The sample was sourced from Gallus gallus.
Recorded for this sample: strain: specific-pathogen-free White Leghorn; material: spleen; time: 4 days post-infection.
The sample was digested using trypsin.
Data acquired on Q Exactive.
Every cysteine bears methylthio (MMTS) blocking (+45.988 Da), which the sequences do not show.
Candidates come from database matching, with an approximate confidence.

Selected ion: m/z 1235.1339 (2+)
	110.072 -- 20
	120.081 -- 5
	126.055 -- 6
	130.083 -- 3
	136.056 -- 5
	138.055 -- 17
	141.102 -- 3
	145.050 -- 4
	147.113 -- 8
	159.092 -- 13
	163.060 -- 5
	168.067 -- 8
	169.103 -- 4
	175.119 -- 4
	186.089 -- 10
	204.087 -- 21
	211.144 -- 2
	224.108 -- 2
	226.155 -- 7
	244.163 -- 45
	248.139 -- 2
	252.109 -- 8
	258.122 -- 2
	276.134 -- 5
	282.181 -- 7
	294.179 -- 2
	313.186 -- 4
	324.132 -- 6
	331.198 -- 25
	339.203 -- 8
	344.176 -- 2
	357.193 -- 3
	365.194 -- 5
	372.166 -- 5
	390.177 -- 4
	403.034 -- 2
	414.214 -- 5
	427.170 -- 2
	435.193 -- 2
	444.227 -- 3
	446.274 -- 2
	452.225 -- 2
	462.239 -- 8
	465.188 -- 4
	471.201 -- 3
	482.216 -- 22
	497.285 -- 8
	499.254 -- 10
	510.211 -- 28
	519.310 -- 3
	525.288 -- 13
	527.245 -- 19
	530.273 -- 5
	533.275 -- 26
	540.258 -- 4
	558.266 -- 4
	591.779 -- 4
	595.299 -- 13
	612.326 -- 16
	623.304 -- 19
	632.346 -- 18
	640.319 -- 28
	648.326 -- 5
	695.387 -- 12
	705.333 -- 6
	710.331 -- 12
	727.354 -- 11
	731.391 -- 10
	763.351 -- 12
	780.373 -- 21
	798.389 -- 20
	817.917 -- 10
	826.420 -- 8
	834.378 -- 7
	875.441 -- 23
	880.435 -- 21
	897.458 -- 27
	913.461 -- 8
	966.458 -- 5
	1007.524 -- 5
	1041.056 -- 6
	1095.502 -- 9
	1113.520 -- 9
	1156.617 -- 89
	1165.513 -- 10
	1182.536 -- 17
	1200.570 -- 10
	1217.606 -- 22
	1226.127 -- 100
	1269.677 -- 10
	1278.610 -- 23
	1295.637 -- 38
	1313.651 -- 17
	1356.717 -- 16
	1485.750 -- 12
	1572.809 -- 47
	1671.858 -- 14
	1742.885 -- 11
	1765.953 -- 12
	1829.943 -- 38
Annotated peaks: 110.072 imm(H), 120.081 imm(F), 147.113 y1, 159.092 imm(W), 211.144 IP internal, 226.155 y2-H2O, 244.163 y2, 248.139 a2, 252.109 NH internal, 258.122 b2-H2O, 276.134 b2, 282.181 IPA internal, 313.186 y3-H2O, 331.198 y3, 339.203 PALG internal, 357.193 LGW internal, 365.194 NHL internal, 372.166 b3-H2O, 390.177 b3, 414.214 GWVA internal, 444.227 y4-H2O, 452.225 NHLS internal, 462.239 y4, 510.211 b4-NH3, 527.245 b4, 533.275 y5, 591.779 b11-H2O++, 612.326 a5, 623.304 b5-NH3, 632.346 y6, 640.319 b5, 648.326 b12-H2O++, 710.331 b6-NH3, 727.354 b6, 780.373 b7-H2O, 798.389 b7, 817.917 b16-NH3++, 826.420 b16++, 875.441 y8, 880.435 b8-NH3, 897.458 b8, 1095.502 b10-H2O, 1113.520 b10, 1156.617 y11, 1182.536 b11-H2O, 1200.570 b11, 1226.127 precursor-H2O++, 1269.677 y12, 1295.637 b12-H2O, 1313.651 b12, 1356.717 y13, 1485.750 y14, 1572.809 y15, 1671.858 y16, 1742.885 y17, 1829.943 y18
Peptide matches:
  QFNHLSAVSESIPALGWVAMSPK (secure)
Mods: none
Chemical formula: C112H173N29O32S
Precursor error: +0.4 ppm
Share of listed intensity explained: 74%
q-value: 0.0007
Source protein: Adenylyl cyclase-associated protein (CAP1, A0A1D5Q032)
Protein positions: 120-142